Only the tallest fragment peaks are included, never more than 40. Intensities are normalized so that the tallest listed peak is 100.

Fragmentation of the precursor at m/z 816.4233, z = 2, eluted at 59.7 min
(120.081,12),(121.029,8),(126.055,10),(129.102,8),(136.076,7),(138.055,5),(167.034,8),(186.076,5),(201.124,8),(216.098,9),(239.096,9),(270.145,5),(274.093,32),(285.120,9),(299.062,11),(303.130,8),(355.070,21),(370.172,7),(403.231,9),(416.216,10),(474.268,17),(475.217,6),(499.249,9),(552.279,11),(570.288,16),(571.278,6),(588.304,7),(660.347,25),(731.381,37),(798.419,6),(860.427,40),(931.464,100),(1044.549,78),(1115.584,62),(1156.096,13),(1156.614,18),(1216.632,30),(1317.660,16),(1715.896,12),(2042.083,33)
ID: LSNTTAIAEAWARLD (prob. 99%)
Modified residues: none | Mass error: +0.3 ppm | Share of listed intensity explained: 65% | Backbone bonds with an ion: 10 of 14 | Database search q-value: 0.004 | Stretches of unproven order: L1-S2, N3-T4, R13-D15
Fragment annotation:
  931.464 y8
  1044.549 y9
  1115.584 y10
  860.427 y7
  731.381 y6
  1216.632 y11
  660.347 y5
  474.268 y4
  570.288 b6-H2O
  416.216 b4
  403.231 y3
  499.249 b5-H2O
  216.098 int(NT)
  285.120 int(SNT-H2O)
  201.124 b2
  303.130 int(SNT)
  588.304 b6
  571.278 b6-NH3

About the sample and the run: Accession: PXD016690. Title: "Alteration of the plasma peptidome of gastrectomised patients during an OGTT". Sample species: Homo sapiens. Sample conditions: material: blood plasma; extract: acetonitrile precipitation and HLB solid-phase extraction (peptides). Sample preparation did not include digestion with a protease. Source instrument: Q Exactive.